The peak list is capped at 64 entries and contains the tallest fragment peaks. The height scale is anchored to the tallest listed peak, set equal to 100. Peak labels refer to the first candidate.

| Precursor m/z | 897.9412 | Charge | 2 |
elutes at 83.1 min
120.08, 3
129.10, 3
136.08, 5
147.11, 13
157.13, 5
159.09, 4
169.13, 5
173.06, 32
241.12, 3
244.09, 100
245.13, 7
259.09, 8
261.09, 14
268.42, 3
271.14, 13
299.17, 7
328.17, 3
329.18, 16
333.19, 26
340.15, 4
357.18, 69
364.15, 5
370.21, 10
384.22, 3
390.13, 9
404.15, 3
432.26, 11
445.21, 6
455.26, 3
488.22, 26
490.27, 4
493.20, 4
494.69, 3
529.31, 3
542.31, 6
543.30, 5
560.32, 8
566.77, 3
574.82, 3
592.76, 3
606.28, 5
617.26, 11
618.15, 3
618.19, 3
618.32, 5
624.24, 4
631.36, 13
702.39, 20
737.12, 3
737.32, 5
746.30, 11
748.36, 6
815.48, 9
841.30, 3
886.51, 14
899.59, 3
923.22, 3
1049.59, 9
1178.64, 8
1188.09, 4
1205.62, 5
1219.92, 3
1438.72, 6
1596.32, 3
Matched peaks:
- 129.10: y1-H2O
- 136.08: Y immonium
- 147.11: y1
- 159.09: W immonium
- 173.06: b1
- 244.09: b2
- 245.13: LM internal
- 259.09: EE internal
- 261.09: ME internal
- 271.14: AAQ internal
- 299.17: AQV internal
- 329.18: a3
- 333.19: y2
- 357.18: b3
- 364.15: EYA internal
- 370.21: AAQV internal
- 384.22: IAAQ internal
- 390.13: MEE internal
- 432.26: y3
- 445.21: ALME internal
- 488.22: b4
- 493.20: EEYA internal
- 542.31: y4-H2O
- 543.30: y4-NH3
- 560.32: y4
- 617.26: b5
- 631.36: y5
- 702.39: y6
- 746.30: b6
- 815.48: y7
- 886.51: y8
- 1049.59: y9
- 1438.72: y12
Plausible peptides:
* (+43.01)-EALMEEYAIAAQVWK - 99%
Modified residues: carbamylation on the N-terminus; Chemical formula: C81H123N19O25S; Calculated monoisotopic mass: 1793.8658 Da; Intensity explained: 81%; Protein match: AMP deaminase 3 (AMPD3, Q01432); Species: Homo sapiens; Order not fixed by the main ion series: none

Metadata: Organism of origin: Homo sapiens. The sample: clinical group: histologically normal; time: adult; material: monocytes; extract: basic reversed-phase peptide fractionation; method: basic reversed-phase fractionation, LTQ Orbitrap Elite; fraction: 14. Digestion protease: trypsin. The fragments were produced by HCD.